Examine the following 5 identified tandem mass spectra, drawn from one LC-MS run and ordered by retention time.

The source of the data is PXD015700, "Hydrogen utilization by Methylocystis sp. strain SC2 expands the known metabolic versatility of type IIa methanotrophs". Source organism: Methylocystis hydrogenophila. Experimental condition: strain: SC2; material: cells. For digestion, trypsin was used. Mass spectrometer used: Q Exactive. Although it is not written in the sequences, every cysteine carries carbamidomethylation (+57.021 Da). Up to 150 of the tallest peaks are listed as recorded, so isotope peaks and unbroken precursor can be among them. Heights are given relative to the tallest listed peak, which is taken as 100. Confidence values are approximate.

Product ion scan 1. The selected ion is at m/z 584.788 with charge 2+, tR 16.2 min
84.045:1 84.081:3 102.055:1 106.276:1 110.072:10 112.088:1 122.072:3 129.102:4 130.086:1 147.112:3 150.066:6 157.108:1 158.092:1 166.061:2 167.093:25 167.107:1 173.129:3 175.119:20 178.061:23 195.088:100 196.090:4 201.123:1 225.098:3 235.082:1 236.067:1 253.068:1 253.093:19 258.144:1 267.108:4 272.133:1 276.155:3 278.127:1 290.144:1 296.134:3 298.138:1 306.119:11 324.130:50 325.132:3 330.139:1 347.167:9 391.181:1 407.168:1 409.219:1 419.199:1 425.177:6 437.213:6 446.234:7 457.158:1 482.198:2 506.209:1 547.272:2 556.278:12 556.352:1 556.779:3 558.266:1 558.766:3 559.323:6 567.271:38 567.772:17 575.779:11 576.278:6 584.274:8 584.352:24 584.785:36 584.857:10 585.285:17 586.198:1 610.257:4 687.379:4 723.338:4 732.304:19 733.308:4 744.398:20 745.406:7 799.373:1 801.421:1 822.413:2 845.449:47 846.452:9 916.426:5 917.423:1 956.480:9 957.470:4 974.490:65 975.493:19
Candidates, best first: {"GHETGQIVGDR": "near certain, 99%"}
Modifications: none
Formula: C47H77N17O18
Calculated mass: 1167.5632 Da
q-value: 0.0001
Neutral mass: 1167.561 Da
Matched peaks:
| m/z | ion |
|---|---|
| 84.05 | imm. E-H2O |
| 102.06 | imm. E |
| 110.07 | imm. H |
| 112.09 | imm. R-NH3 |
| 157.11 | y(1)-H2O |
| 158.09 | y(1)-NH3 |
| 167.09 | a(2) |
| 175.12 | y(1) |
| 195.09 | b(2) |
| 196.09 | b(2)+i |
| 267.11 | HE internal |
| 272.13 | y(2)-H2O |
| 290.14 | y(2) |
| 296.13 | a(3) |
| 306.12 | b(3)-H2O |
| 324.13 | b(3) |
| 325.13 | b(3)+i |
| 330.14 | y(3)-NH3 |
| 347.17 | y(3) |
| 407.17 | b(4)-H2O |
| 425.18 | b(4) |
| 446.23 | y(4) |
| 482.20 | b(5) |
| 547.27 | y(10)-H2O^2 |
| 556.28 | y(10)^2 |
| 556.78 | y(10)^2+i |
| 559.32 | y(5) |
| 575.78 | precursor-H2O^2 |
| 576.28 | precursor-H2O^2+i |
| 584.79 | precursor^2 |
| 585.29 | precursor^2+i |
| 610.26 | b(6) |
| 687.38 | y(6) |
| 723.34 | b(7) |
| 744.40 | y(7) |
| 745.41 | y(7)+i |
| 822.41 | b(8) |
| 845.45 | y(8) |
| 846.45 | y(8)+i |
| 956.48 | y(9)-H2O |
| 957.47 | y(9)-NH3 |
| 974.49 | y(9) |
| 975.49 | y(9)+i |
Likely also present: DHAIPEDDEK, charge 2, m/z 584.76; its peaks: y(1) 147.11, b(2) 253.09, y(2) 276.16, y(3) 391.18, b(4) 437.21, y(4) 506.21, y(6) 732.30, y(8) 916.43

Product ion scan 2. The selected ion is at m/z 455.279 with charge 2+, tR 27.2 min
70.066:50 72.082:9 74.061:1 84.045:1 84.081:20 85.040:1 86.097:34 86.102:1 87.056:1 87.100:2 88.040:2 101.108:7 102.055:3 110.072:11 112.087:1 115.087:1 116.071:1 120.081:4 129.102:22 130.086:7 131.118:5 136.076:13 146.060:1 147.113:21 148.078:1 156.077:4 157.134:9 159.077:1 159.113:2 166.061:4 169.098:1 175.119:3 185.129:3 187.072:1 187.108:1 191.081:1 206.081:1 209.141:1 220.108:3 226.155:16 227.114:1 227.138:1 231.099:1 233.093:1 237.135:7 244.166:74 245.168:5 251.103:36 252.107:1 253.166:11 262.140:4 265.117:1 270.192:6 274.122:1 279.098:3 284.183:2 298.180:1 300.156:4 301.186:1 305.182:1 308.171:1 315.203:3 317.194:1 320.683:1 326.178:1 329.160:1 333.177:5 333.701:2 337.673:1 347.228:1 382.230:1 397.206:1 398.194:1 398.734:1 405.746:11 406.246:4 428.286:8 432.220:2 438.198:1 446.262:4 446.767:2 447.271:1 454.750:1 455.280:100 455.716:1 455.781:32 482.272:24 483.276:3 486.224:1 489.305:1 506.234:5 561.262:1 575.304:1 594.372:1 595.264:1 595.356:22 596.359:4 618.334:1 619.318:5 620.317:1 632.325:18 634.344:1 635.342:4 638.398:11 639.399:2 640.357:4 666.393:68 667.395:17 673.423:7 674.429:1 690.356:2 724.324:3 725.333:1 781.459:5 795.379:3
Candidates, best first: {"LRPDLAPK": "very likely, 95%"}
Modifications: none
Formula: C41H72N12O11
Calculated mass: 908.5444 Da
Neutral mass: 908.543 Da
Matched peaks:
| m/z | ion |
|---|---|
| 70.07 | imm. P |
| 84.08 | imm. K-NH3 |
| 86.10 | imm. L/I |
| 87.10 | imm. L/I+i |
| 88.04 | imm. D |
| 101.11 | imm. K |
| 112.09 | imm. R-NH3 |
| 129.10 | y(1)-H2O |
| 130.09 | y(1)-NH3 |
| 147.11 | y(1) |
| 157.13 | LA-CO internal |
| 169.10 | AP internal |
| 185.13 | LA internal |
| 226.16 | y(2)-H2O |
| 227.14 | y(2)-NH3 |
| 244.17 | y(2) |
| 245.17 | y(2)+i |
| 253.17 | b(2)-NH3 |
| 270.19 | b(2) |
| 298.18 | b(5)^2 |
| 300.16 | DLA internal |
| 315.20 | y(3) |
| 333.70 | b(6)^2 |
| 382.23 | b(7)^2 |
| 397.21 | PDLA internal |
| 398.73 | y(7)^2 |
| 428.29 | y(4) |
| 455.28 | precursor^2 |
| 455.78 | precursor^2+i |
| 482.27 | b(4) |
| 483.28 | b(4)+i |
| 595.36 | b(5) |
| 596.36 | b(5)+i |
| 638.40 | a(6) |
| 639.40 | a(6)+i |
| 666.39 | b(6) |
| 667.40 | b(6)+i |

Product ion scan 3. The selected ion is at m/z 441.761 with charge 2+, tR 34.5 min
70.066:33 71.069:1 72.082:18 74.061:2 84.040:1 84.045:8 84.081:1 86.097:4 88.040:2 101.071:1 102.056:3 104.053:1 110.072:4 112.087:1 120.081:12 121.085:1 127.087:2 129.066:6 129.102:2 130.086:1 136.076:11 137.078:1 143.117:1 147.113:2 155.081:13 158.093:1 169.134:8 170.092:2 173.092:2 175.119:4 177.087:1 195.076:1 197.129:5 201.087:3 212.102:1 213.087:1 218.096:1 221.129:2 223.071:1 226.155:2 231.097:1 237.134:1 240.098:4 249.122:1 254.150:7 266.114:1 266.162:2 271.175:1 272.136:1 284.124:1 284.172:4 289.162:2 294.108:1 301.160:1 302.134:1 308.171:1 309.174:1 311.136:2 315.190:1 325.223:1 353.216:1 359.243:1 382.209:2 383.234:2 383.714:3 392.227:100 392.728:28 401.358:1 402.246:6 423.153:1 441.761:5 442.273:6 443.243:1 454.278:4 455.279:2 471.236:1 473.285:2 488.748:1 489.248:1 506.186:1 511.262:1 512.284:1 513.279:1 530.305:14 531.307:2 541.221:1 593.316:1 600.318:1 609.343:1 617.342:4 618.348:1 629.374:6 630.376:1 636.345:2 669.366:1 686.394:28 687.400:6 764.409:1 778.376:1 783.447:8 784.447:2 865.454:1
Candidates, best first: {"VPGVQINR": "near certain, 99%"}
Modifications: none
Formula: C38H67N13O11
Calculated mass: 881.5083 Da
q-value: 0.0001
Neutral mass: 881.507 Da
Matched peaks:
| m/z | ion |
|---|---|
| 70.07 | imm. P |
| 71.07 | imm. P+i |
| 72.08 | imm. V |
| 84.05 | imm. Q-NH3 |
| 86.10 | imm. L/I |
| 101.07 | imm. Q |
| 112.09 | imm. R-NH3 |
| 127.09 | PG-CO internal |
| 155.08 | PG internal |
| 158.09 | y(1)-NH3 |
| 169.13 | a(2) |
| 175.12 | y(1) |
| 197.13 | b(2) |
| 226.16 | a(3) |
| 254.15 | b(3) |
| 272.14 | y(2)-NH3 |
| 289.16 | y(2) |
| 315.19 | y(5)^2 |
| 325.22 | a(4) |
| 353.22 | b(4) |
| 382.21 | PGVQ internal |
| 383.71 | y(7)-NH3^2 |
| 392.23 | y(7)^2 |
| 392.73 | y(7)^2+i |
| 402.25 | y(3) |
| 441.76 | precursor^2 |
| 513.28 | y(4)-NH3 |
| 530.31 | y(4) |
| 531.31 | y(4)+i |
| 629.37 | y(5) |
| 630.38 | y(5)+i |
| 669.37 | y(6)-NH3 |
| 686.39 | y(6) |
| 687.40 | y(6)+i |
| 783.45 | y(7) |
| 784.45 | y(7)+i |
Likely also present: EQAETFYAVHK, charge 3, m/z 441.55; its peaks: y(1) 147.11, y(2) 284.17, y(4) 454.28, y(5) 617.34, y(6) 764.41, y(7) 865.45

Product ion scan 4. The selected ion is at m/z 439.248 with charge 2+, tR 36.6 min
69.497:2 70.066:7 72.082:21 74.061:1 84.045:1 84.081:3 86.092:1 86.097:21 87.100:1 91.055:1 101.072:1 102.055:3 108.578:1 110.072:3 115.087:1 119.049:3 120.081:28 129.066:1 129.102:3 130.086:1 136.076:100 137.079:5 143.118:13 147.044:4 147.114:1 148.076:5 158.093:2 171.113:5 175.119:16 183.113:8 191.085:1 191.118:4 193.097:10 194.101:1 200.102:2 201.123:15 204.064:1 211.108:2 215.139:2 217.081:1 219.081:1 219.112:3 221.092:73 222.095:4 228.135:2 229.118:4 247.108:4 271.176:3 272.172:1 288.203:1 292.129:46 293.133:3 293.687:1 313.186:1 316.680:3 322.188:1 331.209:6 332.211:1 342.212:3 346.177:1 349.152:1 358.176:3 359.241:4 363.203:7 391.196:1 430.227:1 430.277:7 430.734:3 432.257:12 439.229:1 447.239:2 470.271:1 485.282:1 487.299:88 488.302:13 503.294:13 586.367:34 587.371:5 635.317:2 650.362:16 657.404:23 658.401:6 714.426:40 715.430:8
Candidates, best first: {"YGAVGAALR": "near certain, 99%"}
Modifications: none
Formula: C39H64N12O11
Calculated mass: 876.4818 Da
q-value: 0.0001
Neutral mass: 876.481 Da
Matched peaks:
| m/z | ion |
|---|---|
| 72.08 | imm. V |
| 86.10 | imm. L/I |
| 87.10 | imm. L/I+i |
| 101.07 | GA-CO internal |
| 129.07 | GA internal |
| 136.08 | imm. Y |
| 137.08 | imm. Y+i |
| 143.12 | AV-CO internal |
| 158.09 | y(1)-NH3 |
| 171.11 | AV internal |
| 175.12 | y(1) |
| 193.10 | a(2) |
| 194.10 | a(2)+i |
| 200.10 | GAA internal |
| 221.09 | b(2) |
| 222.10 | b(2)+i |
| 228.14 | GAV internal |
| 271.18 | y(2)-NH3 |
| 288.20 | y(2) |
| 292.13 | b(3) |
| 293.13 | b(3)+i |
| 293.69 | y(6)^2 |
| 313.19 | GAAL internal |
| 342.21 | y(3)-NH3 |
| 359.24 | y(3) |
| 363.20 | a(4) |
| 391.20 | b(4) |
| 430.28 | y(4) |
| 430.73 | precursor-NH3^2 |
| 470.27 | y(5)-NH3 |
| 487.30 | y(5) |
| 488.30 | y(5)+i |
| 586.37 | y(6) |
| 587.37 | y(6)+i |
| 657.40 | y(7) |
| 714.43 | y(8) |
| 715.43 | y(8)+i |

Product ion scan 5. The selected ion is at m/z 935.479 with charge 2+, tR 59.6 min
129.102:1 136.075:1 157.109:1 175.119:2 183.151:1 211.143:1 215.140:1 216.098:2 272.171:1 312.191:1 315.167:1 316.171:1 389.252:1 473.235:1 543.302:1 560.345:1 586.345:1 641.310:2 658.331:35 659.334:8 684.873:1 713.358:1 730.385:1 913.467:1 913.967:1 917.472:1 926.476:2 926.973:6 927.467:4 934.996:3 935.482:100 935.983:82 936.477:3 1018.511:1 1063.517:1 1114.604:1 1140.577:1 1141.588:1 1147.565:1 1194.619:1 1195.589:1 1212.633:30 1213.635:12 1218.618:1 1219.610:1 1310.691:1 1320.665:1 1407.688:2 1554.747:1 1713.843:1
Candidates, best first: {"RSWLDPGTQVPVGSTNR": "very likely, 90%"}
Modifications: none
Formula: C80H128N26O26
Calculated mass: 1868.9493 Da
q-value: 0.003
Neutral mass: 1868.943 Da
Matched peaks:
| m/z | ion |
|---|---|
| 157.11 | y(1)-H2O |
| 175.12 | y(1) |
| 216.10 | TN internal |
| 543.30 | b(4) |
| 641.31 | b(5)-NH3 |
| 658.33 | b(5) |
| 659.33 | b(5)+i |
| 713.36 | y(7)-NH3 |
| 730.39 | y(7) |
| 913.47 | b(8) |
| 926.48 | precursor-H2O^2 |
| 926.97 | precursor-NH3^2 |
| 927.47 | precursor-NH3^2+i |
| 935.48 | precursor^2 |
| 935.98 | precursor^2+i |
| 936.48 | precursor^2+2i |
| 1140.58 | b(10) |
| 1141.59 | b(10)+i |
| 1194.62 | y(12)-H2O |
| 1195.59 | y(12)-NH3 |
| 1212.63 | y(12) |
| 1213.64 | y(12)+i |
| 1713.84 | y(16) |